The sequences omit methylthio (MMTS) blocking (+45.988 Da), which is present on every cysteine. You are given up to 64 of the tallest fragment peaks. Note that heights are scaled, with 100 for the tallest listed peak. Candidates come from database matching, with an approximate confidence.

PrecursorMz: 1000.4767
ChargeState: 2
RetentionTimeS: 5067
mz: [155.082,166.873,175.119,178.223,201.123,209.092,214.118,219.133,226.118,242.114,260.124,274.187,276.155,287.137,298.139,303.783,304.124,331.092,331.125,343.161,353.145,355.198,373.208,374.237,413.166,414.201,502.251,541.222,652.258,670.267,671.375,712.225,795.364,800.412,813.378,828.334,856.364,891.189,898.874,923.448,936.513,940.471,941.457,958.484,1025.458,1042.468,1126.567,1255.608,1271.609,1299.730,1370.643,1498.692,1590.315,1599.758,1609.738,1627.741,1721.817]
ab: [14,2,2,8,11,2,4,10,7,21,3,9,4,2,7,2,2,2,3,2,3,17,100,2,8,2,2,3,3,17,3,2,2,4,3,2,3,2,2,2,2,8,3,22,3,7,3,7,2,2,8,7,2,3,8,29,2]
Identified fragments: 219.13 y2 +SL | 276.16 y3 +G | 373.21 y4 +P | 502.25 y5 +E | 1042.47 y11 | 671.38 b6 | 800.41 b7 +E | 958.48 b9 +GT | 1126.57 b11 +PA | 1255.61 b12 +E | 1370.64 b13 +D | 1498.69 b15 +GA | 1627.74 b16 +E | 201.12 y2-H2O | 355.20 y4-H2O | 856.36 y9-H2O | 940.47 b9-H2O | 941.46 b9-NH3 | 1609.74 b16-H2O | 155.08 int PG | 214.12 int NV | 242.11 int PGS | 298.14 int PAE | 331.13 int SEN | 343.16 int ENV | 413.17 int PAED | 541.22 int PAEDGA
Top candidate: IKSENVEGTPAEDGAEPGSL
Confidence in the match: very strong
Next best: none in contention
Chemical formula: C83H134N22O35; Calculated mass: 1998.9382 Da; Protein match: DNA topoisomerase 2-alpha (Top2a, Q01320); Position in protein: 1237-1256; Species: Mus musculus; Measured neutral mass: 1998.939 Da; Order not shown by the fragments: I1-V6, G8-T9, P10-A11, G14-A15, S19-L20

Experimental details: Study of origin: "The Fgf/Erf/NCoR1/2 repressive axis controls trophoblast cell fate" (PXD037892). The biological source of the sample is Mus musculus. Anti-FLAG M2 co-immunoprecipitation from nuclear extracts of Tbl1x-3xFlag trophoblast stem cells; on-bead trypsin/LysC digestion; nano RSLC coupled to Orbitrap Fusion Lumos or Q Exactive HF. Sample conditions: strain: TSGFP trophoblast stem cell line; material: trophoblast stem cells; genotype: Tbl1x-3xFlag overexpression; treatment: PD0325901; dose: 3 µM; extract: anti-FLAG co-immunoprecipitation of nuclear extract, on-bead digest; method: Orbitrap Fusion Lumos. The protease here was trypsin. Fragmentation mode: HCD.